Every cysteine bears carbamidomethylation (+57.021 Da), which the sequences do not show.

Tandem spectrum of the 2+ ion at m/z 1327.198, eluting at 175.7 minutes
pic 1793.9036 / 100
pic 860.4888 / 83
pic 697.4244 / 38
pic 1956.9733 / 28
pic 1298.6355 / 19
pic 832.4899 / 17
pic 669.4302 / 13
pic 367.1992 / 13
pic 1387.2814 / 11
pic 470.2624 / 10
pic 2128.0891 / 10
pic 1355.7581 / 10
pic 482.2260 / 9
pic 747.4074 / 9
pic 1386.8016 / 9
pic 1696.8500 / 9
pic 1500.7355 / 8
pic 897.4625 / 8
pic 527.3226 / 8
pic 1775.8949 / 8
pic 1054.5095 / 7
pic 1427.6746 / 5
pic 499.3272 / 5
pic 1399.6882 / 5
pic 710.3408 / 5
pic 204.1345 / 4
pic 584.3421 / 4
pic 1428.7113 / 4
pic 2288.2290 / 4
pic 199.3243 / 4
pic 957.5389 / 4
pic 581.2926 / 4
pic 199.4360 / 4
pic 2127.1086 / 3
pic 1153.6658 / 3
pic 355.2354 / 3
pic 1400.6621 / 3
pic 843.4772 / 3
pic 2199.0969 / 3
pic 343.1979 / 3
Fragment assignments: y2 204.13; y3 367.20; y4 482.23; y5 581.29; y6 710.34; y10 1054.51; y12 1298.64; y13 1399.69; y14 1500.74; y16 1696.85; y17 1793.90; y17++ 897.46; y18 1956.97; b3 343.20; b5 527.32; b6 584.34; b7 697.42; b8 860.49; b9 957.54; b11 1153.67; b13 1355.76; y17-H2O 1775.89; b8-NH3 843.48; a5 499.33; a7 669.43; internal IAGI 355.24
Top hit: KVDIAGIYPPVTTPFTATAEVDYGK
Confidence: 0.99
Other candidates: none found
Mods: none
Chemical formula: C123H189N27O38
Theoretical neutral mass: 2652.3687 Da
Cleavages seen: 15 of 24
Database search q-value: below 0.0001
Source protein: 4-hydroxy-2-oxoglutarate aldolase, mitochondrial (Hoga1, Q9DCU9)
Location: 26-50
Measured neutral mass: 2652.381 Da

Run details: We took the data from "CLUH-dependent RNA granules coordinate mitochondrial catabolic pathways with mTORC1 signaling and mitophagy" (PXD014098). Organism: Mus musculus. Sample details: material: primary hepatocytes; genotype: liver-specific Cluh knockout. Enzyme: trypsin. Spectra were recorded on Q Exactive using HCD fragmentation.